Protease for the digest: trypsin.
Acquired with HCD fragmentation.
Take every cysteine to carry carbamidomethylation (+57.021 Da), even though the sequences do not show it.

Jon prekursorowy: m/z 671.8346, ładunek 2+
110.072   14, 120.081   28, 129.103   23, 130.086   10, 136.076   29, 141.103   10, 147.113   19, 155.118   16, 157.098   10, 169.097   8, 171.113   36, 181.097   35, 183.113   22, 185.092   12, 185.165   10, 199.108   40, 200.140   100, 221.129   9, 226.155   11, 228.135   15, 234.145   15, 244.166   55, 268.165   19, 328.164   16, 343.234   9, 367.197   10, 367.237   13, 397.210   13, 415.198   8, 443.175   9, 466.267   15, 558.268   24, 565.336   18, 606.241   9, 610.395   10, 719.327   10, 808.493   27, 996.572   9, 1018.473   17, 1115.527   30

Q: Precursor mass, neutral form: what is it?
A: The m/z less the proton mass (1.00728), all multiplied by 2, is 1341.655 Da.

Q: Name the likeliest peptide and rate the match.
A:
- NLPSEEYLYSK (0.99)

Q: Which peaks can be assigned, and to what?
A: 129.10 y1-H2O+ | 130.09 y1-NH3+ | 136.08 imm Y | 147.11 y1+ | 200.14 a2+ | 228.14 b2+ | 234.15 y2+ | 397.21 y3+ | 443.18 internal-PSEE | 558.27 y9++ | 606.24 internal-PSEEY | 719.33 internal-PSEEYL | 1018.47 y8+ | 1115.53 y9+

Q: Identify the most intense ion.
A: m/z 200.140 is due to a2+, that is, the first 2 residues (NL), charge 1+, minus CO.

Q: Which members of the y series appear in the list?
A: y1, y2, y3, y8 and y9.

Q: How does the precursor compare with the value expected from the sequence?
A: The calculated m/z equals 671.8299; accordingly, the error equals +7.0 ppm.

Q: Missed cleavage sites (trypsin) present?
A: Missed sites: 0.